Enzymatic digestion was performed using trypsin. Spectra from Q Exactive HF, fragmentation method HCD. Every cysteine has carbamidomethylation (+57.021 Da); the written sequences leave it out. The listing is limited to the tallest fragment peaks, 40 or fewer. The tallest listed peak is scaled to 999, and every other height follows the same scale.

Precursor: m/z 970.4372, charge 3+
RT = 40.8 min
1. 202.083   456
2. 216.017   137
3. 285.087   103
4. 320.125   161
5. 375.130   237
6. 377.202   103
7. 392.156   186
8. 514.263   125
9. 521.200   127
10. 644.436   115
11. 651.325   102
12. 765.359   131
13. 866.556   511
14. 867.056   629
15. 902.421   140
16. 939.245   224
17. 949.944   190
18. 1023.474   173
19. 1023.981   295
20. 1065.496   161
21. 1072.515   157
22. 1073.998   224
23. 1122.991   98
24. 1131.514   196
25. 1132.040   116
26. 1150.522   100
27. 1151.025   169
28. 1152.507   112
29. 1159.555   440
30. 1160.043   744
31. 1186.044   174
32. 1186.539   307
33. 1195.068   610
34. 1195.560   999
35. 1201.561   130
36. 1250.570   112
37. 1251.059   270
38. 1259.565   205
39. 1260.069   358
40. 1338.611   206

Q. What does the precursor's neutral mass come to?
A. Evaluating 3 × (m/z − 1.00728) gives 2908.290 Da.

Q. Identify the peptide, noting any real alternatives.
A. SNW[Trp->Kynurenin]EAGNTFTCSVLHEGLHNHHTEK [90%]

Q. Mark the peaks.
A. 1195.56 [y21(2+) isotope], 1195.07 [y21(2+)], 202.08 [b2], 1159.56 [y20(2+)], 1260.07 [y22(2+) isotope], 1186.54 [y21-NH3(2+)], 1023.98 [y17(2+) isotope], 1251.06 [y22-NH3(2+)], 375.13 [b3-NH3], 1074.00 [y18(2+)], 1338.61 [y11], 1259.57 [y22(2+)], 949.94 [y16(2+)], 392.16 [b3], 1186.04 [y21-H2O(2+)], 1023.47 [y17(2+)], 1151.03 [y20-NH3(2+)], 1065.50 [y18-NH3(2+)], 320.13 [int. W[Trp->Kynurenin]E], 1072.52 [y9], 902.42 [y7], 765.36 [y6], 1201.56 [y10], 521.20 [b4], 514.26 [y4], 1250.57 [y22-H2O(2+)], 377.20 [y3], 651.33 [y5], 1150.52 [y20-H2O(2+)]

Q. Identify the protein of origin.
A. Ig gamma-1 chain C region, membrane-bound form (Ighg1, P01869), residues 292 to 316 (shared; other genes: 4).

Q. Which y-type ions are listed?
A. y3, y4, y5, y6, y7, y9, y10, y11, y16, y17, y18, y20, y21 and y22.

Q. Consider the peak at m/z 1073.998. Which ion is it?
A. Ion y18(2+) is the peak at m/z 1073.998: the last 18 residues (TFTCSVLHEGLHNHHTEK), charge 2+.